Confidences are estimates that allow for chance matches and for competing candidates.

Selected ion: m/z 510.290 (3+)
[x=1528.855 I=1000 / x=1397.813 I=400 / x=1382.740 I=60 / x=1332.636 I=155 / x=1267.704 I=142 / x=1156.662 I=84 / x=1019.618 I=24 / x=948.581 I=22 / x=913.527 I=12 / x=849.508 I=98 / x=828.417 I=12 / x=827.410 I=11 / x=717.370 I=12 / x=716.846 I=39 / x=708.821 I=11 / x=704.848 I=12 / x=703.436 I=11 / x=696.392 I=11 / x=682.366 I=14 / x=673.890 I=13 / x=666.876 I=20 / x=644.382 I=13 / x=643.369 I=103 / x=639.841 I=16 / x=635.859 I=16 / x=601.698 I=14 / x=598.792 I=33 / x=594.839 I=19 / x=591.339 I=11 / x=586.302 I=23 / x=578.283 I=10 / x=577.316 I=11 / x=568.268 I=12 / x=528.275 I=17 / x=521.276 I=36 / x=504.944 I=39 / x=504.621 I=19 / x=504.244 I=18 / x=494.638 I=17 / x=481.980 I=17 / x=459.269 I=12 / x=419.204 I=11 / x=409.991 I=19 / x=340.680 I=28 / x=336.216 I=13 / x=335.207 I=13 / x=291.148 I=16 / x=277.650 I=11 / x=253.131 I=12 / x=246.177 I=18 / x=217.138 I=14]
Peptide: MIQHAVFK[hydroxyisobutyryl]ELVK
Confidence: fairly high, 85%
Lower-ranked matches: something else - very low, 15%
Mods: hydroxyisobutyrylation on K8
Calculated mass: 1527.8483 Da
Bonds covered: 9 of 11
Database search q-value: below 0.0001
Observed mass: 1527.848 Da
Fragment matches: 217.138 (a2), 246.177 (y2), 291.148 (b5^2+), 340.680 (b6^2+), 504.621 (precursor-NH3^3+), 521.276 (b8^2+), 827.410 (b7), 849.508 (y6), 948.581 (y7), 1019.618 (y8), 1156.662 (y9), 1267.704 (y10-NH3), 1382.740 (b11), 1397.813 (y11), 1528.855 (precursor)

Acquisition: The sample originates from Mus musculus. Protease for the digest: trypsin. Instrument = timsTOF Pro. Fragment m/z values are singly charged equivalents where a charge could be assigned, and as recorded otherwise.